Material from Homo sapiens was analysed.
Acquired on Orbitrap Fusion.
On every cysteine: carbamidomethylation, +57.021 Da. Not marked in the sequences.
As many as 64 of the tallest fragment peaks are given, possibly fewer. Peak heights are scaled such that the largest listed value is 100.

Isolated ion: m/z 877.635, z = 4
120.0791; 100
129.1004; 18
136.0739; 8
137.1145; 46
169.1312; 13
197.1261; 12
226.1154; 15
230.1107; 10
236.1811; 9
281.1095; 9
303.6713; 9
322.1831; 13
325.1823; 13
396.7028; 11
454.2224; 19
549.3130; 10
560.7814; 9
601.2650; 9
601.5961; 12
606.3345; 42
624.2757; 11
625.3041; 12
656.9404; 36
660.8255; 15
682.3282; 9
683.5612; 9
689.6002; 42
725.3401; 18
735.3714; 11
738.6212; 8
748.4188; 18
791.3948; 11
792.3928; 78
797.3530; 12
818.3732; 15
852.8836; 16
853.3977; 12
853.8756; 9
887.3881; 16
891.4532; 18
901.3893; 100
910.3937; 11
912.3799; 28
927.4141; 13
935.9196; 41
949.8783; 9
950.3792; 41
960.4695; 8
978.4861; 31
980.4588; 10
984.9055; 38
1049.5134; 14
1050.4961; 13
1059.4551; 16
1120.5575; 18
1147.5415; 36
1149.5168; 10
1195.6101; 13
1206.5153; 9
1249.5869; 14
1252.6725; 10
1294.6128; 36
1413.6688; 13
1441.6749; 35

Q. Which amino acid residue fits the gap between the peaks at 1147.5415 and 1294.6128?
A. The gap is 147.0713, which matches phenylalanine (F), residue mass 147.0684.

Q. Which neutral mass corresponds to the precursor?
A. That works out to 3506.511 Da: (m/z − 1.00728) × 4.

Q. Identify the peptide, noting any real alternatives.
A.
1) K[+8.0142]VPVQEIDDDFFPS[+79.9663]S[+79.9663]GEEAEAASVGEGGGGGR[+10.0083]K[+8.0142] - high

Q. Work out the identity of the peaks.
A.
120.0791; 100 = immonium F
129.1004; 18 = ?
136.0739; 8 = ?
137.1145; 46 = y1-H2O
169.1312; 13 = int(VP-CO)
197.1261; 12 = int(VP)
226.1154; 15 = ?
230.1107; 10 = int(AAS)
236.1811; 9 = b2
281.1095; 9 = ?
303.6713; 9 = y7^2+
322.1831; 13 = ?
325.1823; 13 = int(PVQ)
396.7028; 11 = y9^2+
454.2224; 19 = int(PVQE)
549.3130; 10 = y6
560.7814; 9 = y13^2+
601.2650; 9 = ?
601.5961; 12 = y19^3+
606.3345; 42 = y7
624.2757; 11 = ?
625.3041; 12 = y14^2+
656.9404; 36 = ?
660.8255; 15 = y15^2+
682.3282; 9 = int(PVQEID)
683.5612; 9 = ?
689.6002; 42 = y21^3+
725.3401; 18 = y16^2+
735.3714; 11 = y8
738.6212; 8 = y22^3+
748.4188; 18 = ?
791.3948; 11 = ?
792.3928; 78 = y9
797.3530; 12 = ?
818.3732; 15 = y18^2+
852.8836; 16 = y19-H3PO4^2+
853.3977; 12 = y19-H3PO4^2+ isotope
853.8756; 9 = ?
887.3881; 16 = ?
891.4532; 18 = y10
901.3893; 100 = ?
910.3937; 11 = ?
912.3799; 28 = ?
927.4141; 13 = ?
935.9196; 41 = ?
949.8783; 9 = ?
950.3792; 41 = ?
960.4695; 8 = y11-H2O
978.4861; 31 = y11
980.4588; 10 = ?
984.9055; 38 = y21-H3PO4^2+
1049.5134; 14 = y12
1050.4961; 13 = ?
1059.4551; 16 = ?
1120.5575; 18 = y13
1147.5415; 36 = b10
1149.5168; 10 = ?
1195.6101; 13 = ?
1206.5153; 9 = ?
1249.5869; 14 = y14
1252.6725; 10 = ?
1294.6128; 36 = b11
1413.6688; 13 = a12
1441.6749; 35 = b12